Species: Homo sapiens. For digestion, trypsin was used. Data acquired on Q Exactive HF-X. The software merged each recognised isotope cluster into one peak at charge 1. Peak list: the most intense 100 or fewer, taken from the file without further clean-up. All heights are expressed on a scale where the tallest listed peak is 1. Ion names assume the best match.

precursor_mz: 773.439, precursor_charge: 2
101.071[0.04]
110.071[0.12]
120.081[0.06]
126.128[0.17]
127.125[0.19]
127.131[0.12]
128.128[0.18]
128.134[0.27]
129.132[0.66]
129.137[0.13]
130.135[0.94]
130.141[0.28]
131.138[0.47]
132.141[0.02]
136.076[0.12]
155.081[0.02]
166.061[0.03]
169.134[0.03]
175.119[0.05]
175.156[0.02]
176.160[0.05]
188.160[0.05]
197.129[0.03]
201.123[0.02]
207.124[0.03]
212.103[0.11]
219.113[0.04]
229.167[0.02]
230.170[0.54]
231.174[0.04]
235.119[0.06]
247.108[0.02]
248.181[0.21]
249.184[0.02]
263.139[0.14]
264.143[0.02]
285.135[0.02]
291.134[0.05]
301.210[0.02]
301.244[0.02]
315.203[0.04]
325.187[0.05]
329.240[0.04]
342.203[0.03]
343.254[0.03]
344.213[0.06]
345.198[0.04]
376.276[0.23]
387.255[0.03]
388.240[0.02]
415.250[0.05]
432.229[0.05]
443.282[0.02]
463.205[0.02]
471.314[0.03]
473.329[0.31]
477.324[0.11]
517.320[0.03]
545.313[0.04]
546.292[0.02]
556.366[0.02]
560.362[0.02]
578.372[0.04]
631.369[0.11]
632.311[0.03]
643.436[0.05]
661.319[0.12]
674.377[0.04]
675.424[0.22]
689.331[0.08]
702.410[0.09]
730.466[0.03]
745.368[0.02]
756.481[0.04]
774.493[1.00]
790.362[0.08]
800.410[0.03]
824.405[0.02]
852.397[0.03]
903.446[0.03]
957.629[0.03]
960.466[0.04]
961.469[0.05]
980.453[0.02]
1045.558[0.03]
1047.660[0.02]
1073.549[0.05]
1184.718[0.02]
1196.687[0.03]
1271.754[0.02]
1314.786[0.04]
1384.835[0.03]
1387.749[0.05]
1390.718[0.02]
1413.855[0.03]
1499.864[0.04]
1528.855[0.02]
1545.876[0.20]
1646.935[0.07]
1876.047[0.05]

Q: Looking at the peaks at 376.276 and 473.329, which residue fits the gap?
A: Gap of 97.053 observed, consistent with residue mass 97.053 for proline (P).

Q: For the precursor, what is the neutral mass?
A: 1544.863 Da [(m/z − 1.00728) × 2].

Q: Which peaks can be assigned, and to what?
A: 376.28 (y1 +K(+229.16)); 473.33 (y2 +P); 643.44 (y4 +GL); 443.28 (y6 2+ +EI); 344.21 (b1 +(+229.16)-N); 415.25 (b2 +A); 546.29 (b3 +M); 661.32 (b4 +D); 790.36 (b5 +E); 903.45 (b6 +I); 960.47 (b7 +G); 1073.55 (b8 +L); 387.26 (a2); 1045.56 (a8); 1545.88 (parent); 230.17 (whole tag); 126.13 (reporter ion); 127.13 (reporter ion); 127.13 (reporter ion); 128.13 (reporter ion); 128.13 (reporter ion); 129.13 (reporter ion); 129.14 (reporter ion); 130.14 (reporter ion); 130.14 (reporter ion); 131.14 (reporter ion); 132.14 (reporter ion isotope); 231.17 (whole tag isotope); 961.47 (b7 isotope)

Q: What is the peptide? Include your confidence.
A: {"(+229.16)-NAMDEIGLPK(+229.16)": "99%"}